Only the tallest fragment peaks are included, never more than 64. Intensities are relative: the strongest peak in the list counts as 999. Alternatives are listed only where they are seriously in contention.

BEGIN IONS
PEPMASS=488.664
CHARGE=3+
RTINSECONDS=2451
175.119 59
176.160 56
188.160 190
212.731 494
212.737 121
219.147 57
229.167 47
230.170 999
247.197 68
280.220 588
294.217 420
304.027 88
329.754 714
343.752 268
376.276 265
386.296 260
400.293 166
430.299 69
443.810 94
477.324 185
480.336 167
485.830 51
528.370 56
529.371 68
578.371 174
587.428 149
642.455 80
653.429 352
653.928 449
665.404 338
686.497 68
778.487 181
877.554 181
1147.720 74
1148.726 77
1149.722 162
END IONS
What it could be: {"[+229.1629]-K[+229.1629]VISTTK[+229.1629]": "99%"}
Modified residues: a TMT 6/10/11-plex tag on the N-terminus, a TMT 6/10/11-plex tag on K1 and a TMT 6/10/11-plex tag on K7
Calculated mass: 1462.9691 Da
Observed mass: 1462.970 Da
Order not shown by the fragments: none
Annotation:
intact tag	230.170
b1++	294.217
b2++	343.752
y1	376.276
b3++	400.293
b4++	443.810
y2	477.324
y3	578.371
b1	587.428
y4	665.404
b2	686.497
y5	778.487
y6	877.554

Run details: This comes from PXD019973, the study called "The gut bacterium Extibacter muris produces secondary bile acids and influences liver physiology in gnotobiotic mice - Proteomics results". The sample was taken from Mus musculus. Experimental condition: material: liver. Digestion protease: trypsin. Data acquired on Q Exactive HF.